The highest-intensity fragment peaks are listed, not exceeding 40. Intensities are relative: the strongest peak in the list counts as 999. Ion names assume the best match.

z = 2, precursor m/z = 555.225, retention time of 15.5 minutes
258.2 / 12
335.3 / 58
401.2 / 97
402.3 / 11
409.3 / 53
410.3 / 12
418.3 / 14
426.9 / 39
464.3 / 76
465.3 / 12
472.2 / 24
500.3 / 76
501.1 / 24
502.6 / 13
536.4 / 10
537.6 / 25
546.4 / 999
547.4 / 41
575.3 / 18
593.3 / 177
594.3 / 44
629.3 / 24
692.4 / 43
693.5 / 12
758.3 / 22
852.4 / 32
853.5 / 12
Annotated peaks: 546.4 [precursor-H2O++] | 593.3 [y4] | 401.2 [b3-NH3] | 464.3 [y3] | 500.3 [b4-NH3] | 335.3 [y2] | 594.3 [y4 iso1] | 692.4 [y5] | 426.9 [y6++] | 852.4 [y6] | 629.3 [b5-NH3] | 501.1 [b4-NH3 iso1] | 758.3 [b6-NH3] | 575.3 [y4-H2O] | 465.3 [y3 iso1] | 853.5 [y6 iso1] | 258.2 [b2] | 693.5 [y5 iso1] | 402.3 [b3-NH3 iso1]
Suggested sequence: QEC[+57.0215]VEEC[+57.0215]R (almost certain)
Modified residues: carbamidomethylation on C3 and carbamidomethylation on C7; Formula: C41H68N14O18S2; Calculated mass: 1108.4277 Da; Explained intensity: 90%; Protein: Receptor tyrosine-protein kinase erbB-2 (ERBB2, P04626); Protein's organism: Homo sapiens

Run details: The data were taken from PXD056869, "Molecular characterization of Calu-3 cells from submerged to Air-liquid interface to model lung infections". Sample from Homo sapiens. Cells lysed in 8 M urea, sonicated, reduced with DTT, alkylated with IAA, trypsin digested, C18 desalted. EASY-Spray C18 50 cm nLC1000, 80 min gradient, Orbitrap Velos, CID top 20 DDA. Experimental condition: strain: Calu-3; material: lung epithelial cells. Digestion protease: trypsin. Mass spectrometer LTQ Orbitrap Velos, fragmentation CID. Low-resolution MS/MS; allow 0.5 m/z on fragment masses.